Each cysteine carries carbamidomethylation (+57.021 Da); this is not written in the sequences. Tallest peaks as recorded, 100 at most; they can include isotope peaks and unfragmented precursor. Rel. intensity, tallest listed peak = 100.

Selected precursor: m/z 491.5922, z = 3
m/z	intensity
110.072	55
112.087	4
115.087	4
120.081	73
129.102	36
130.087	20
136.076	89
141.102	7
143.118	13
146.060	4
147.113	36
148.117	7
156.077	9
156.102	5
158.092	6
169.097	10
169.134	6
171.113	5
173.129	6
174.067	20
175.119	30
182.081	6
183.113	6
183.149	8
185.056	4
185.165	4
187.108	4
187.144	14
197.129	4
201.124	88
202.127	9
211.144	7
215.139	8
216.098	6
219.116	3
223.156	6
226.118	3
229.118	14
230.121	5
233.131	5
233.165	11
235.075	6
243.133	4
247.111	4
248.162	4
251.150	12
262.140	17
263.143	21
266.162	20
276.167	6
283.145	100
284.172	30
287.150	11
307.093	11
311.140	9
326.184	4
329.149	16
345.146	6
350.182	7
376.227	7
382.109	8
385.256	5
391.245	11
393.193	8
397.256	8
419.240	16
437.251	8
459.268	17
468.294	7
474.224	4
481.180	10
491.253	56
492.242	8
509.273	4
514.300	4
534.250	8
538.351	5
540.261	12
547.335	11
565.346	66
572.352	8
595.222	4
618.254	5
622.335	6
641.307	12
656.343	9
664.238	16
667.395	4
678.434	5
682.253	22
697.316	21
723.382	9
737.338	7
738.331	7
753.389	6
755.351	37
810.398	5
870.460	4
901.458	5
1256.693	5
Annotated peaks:
147.11  y1 +K
284.17  y2 +H
397.26  y3 +L
468.29  y4 +A
565.35  y5 +P
678.43  y6 +I
235.08  b2 +SM[+15.9949]
382.11  b3 +M[+15.9949]
481.18  b4 +V
595.22  b5 +N
682.25  b6 +S
129.10  y1-H2O
130.09  y1-NH3
266.16  y2-H2O
618.25  b6-CH4SO
664.24  b6-H2O
419.24  PALH internal
110.07  immonium H
148.12  y1 isotope
Top hit: SM[+15.9949]M[+15.9949]VNSLIPALHK (99%)
Modifications: oxidation on M2 and oxidation on M3 | Backbone bonds with an ion: 11 of 12 | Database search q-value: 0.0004 | Precursor neutral mass: 1471.755 Da

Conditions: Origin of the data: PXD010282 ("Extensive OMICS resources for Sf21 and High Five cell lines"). The study's record names Spodoptera frugiperda and Trichoplusia ni. Recorded for this sample: strain: Sf21; material: cells; extract: tryptic peptides, high pH reversed-phase prefractionated; method: MaxQuant Andromeda peak list, HCD FTMS. Protease for the digest: trypsin. Note that fragments of known charge are reported as if singly charged.